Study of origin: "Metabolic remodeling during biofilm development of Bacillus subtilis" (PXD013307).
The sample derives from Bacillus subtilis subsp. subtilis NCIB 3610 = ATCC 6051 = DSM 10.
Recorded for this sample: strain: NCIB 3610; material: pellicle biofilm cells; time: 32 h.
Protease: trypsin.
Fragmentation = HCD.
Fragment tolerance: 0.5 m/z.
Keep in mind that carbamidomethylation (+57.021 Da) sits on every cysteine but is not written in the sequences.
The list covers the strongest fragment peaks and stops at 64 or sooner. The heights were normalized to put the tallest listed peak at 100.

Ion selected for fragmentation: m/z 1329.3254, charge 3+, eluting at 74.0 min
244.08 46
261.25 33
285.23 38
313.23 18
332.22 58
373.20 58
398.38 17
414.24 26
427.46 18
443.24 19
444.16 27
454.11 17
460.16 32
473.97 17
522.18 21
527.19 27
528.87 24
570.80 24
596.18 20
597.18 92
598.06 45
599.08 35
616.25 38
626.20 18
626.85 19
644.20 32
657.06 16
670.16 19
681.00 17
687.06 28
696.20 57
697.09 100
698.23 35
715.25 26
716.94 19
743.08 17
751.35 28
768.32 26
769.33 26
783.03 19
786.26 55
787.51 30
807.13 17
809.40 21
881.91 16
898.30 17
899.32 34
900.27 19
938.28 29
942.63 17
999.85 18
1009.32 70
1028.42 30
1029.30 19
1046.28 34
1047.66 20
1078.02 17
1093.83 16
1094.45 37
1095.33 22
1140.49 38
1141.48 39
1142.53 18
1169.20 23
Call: AVNEETAALM[Oxidation]LTNPNTLGLFEEQITEMAEIVHQAGGK (high)
Modifications: oxidation on M10
Theoretical neutral mass: 3984.9449 Da
Precursor mass error: +2.4 ppm
Explained intensity: 50%
Bond coverage: 16 of 36
Taxon: Bacillus subtilis
Precursor neutral mass: 3984.954 Da
Labelled peaks: 597.18 [y6] | 1009.32 [y10 or y18^2+] | 332.22 [y4] | 696.20 [y7] | 786.26 [b8] | 598.06 [y6 isotope] | 1141.48 [b11-H2O or y21-H2O^2+] | 285.23 [b3] | 1140.49 [y11] | 1094.45 [y20^2+] | 899.32 [b9] | 1046.28 [b10] | 261.25 [y3] | 460.16 [y5] | 644.20 [b6] | 1028.42 [b10-H2O] | 938.28 [y9] | 414.24 [b4] | 715.25 [b7] | 769.33 [b8-NH3] | 768.32 [b8-H2O] | 570.80 [y11^2+] | 809.40 [y8] | 900.27 [b9 isotope] | 1029.30 [b10-H2O isotope] | 626.20 [b6-H2O]